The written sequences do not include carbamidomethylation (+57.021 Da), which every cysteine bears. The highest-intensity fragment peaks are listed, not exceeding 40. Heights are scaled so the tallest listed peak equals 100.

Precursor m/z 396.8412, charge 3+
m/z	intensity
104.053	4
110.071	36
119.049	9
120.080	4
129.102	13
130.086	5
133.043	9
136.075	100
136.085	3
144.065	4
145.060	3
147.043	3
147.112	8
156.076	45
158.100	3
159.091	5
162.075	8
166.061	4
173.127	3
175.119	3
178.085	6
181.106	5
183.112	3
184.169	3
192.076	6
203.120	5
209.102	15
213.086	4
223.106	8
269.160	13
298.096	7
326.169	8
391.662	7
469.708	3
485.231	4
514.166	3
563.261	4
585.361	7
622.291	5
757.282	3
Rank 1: YSGVCHTDLH (very strong, 99%)
Modifications: only the fixed ones
Error: -1.0 ppm
Cleavages seen: 6 of 9
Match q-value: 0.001
Observed mass: 1187.502 Da
Order taken from the database: Y1-S2, G3-V4, T7-D8
Marked peaks: 156.08 y(1)+; 269.16 y(2)+; 485.23 y(4)+; 622.29 y(5)+; 391.66 y(6)++; 469.71 y(8)++; 223.11 a(2)+; 145.06 int. SG; 298.10 int. CH; 514.17 int. CHTD; 110.07 imm(H); 133.04 imm(C(cam)); 136.08 imm(Y)

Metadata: Sample organism: Saccharomycopsis capsularis. The sample: strain: NRRL Y-17639; genotype: tRNA-Leu(CAG) deletion; material: cells; treatment: sporulation condition; medium: YM agar; time: 24 days at 25 °C. Enzyme used for proteolysis: trypsin. The mass spectrometer used for acquisition was Q Exactive. Fragment peaks have been charge-reduced to 1+ wherever their charge could be determined.